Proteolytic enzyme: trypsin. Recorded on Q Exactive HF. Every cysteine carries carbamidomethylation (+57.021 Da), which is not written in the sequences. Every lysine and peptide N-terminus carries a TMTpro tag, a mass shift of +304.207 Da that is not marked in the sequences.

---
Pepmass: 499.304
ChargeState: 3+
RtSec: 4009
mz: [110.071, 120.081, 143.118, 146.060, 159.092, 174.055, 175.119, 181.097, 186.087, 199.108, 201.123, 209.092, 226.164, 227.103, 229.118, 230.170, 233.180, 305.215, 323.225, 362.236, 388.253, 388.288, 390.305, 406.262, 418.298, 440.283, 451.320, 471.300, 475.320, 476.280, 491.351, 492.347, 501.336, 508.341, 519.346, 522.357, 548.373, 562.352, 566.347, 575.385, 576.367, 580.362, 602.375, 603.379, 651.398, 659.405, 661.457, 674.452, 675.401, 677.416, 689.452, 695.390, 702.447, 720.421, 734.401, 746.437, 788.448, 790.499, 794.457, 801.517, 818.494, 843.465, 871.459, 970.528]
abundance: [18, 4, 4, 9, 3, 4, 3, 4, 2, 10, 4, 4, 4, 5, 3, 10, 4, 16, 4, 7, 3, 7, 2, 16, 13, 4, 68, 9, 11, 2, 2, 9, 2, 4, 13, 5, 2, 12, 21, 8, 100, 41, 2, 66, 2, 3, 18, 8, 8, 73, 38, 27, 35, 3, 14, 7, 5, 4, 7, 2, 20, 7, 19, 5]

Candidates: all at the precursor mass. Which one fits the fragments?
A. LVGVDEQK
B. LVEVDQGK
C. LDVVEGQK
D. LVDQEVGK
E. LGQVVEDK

LGQVVEDK (E). Ion matches (b and y): 3 for A, 4 for B, 3 for C, 4 for D and 10 for E.

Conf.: confident, 98%
Ion assignments:
| m/z | ion |
|---|---|
| 226.164 | y1++ |
| 305.215 | whole tag |
| 390.305 | a1+ |
| 418.298 | b1+ |
| 451.320 | y1+ |
| 475.320 | b2+ |
| 566.347 | y2+ |
| 575.385 | a3+ |
| 603.379 | b3+ |
| 674.452 | a4+ |
| 695.390 | y3+ |
| 702.447 | b4+ |
| 794.457 | y4+ |
| 801.517 | b5+ |
Probably co-isolated: TLGIEPEK, 3+, precursor 498.97. Ions: b2+ 519.346, b3+ 576.367, y2+ 580.362, y3+ 677.416, b4+ 689.452, b5+ 818.494